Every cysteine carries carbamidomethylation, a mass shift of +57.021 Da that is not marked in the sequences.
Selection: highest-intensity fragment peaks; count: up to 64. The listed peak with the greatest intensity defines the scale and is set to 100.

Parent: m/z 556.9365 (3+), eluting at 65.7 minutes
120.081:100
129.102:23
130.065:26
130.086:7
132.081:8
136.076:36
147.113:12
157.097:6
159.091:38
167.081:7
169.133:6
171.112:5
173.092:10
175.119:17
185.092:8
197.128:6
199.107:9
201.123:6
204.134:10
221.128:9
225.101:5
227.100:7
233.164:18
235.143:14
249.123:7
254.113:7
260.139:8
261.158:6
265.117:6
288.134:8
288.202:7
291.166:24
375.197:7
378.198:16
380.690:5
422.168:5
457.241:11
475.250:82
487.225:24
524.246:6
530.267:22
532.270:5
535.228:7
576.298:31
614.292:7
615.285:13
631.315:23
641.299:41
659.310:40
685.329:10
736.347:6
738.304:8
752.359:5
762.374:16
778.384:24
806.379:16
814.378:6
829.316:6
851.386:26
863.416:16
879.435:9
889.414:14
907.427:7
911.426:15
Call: RDASGATFTWTPSSGK
Confidence: 99%
Chemical formula: C72H109N21O25
Calculated monoisotopic mass: 1667.7903 Da
Precursor error: -1.6 ppm
Bonds covered: 10 of 15
Precursor neutral mass: 1667.788 Da
Assigned peaks: 120.08 imm F, 129.10 y1-H2O, 130.09 y1-NH3, 147.11 y1, 157.10 PS-CO internal, 159.09 imm W, 167.08 PS-H2O internal, 171.11 TP-CO internal, 173.09 AT internal, 185.09 PS internal, 199.11 TP internal, 204.13 y2, 221.13 TF-CO internal, 249.12 TF internal, 260.14 TW-CO internal, 288.13 TW internal, 291.17 y3, 378.20 y4, 457.24 y5-H2O, 475.25 y5, 487.23 b5, 576.30 y6, 631.32 a7, 641.30 b7-H2O, 659.31 b7, 762.37 y7, 778.38 a8, 806.38 b8, 863.42 y8, 879.44 a9, 889.41 b9-H2O, 907.43 b9

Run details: The analysed material came from Homo sapiens. Sample details: material: colon mucosa biopsy (sigmoid); clinical group: ulcerative colitis (non-inflamed tissue); method: nanoLC C18, Q Exactive Plus, positive DDA, label-free. The fragments were produced by HCD.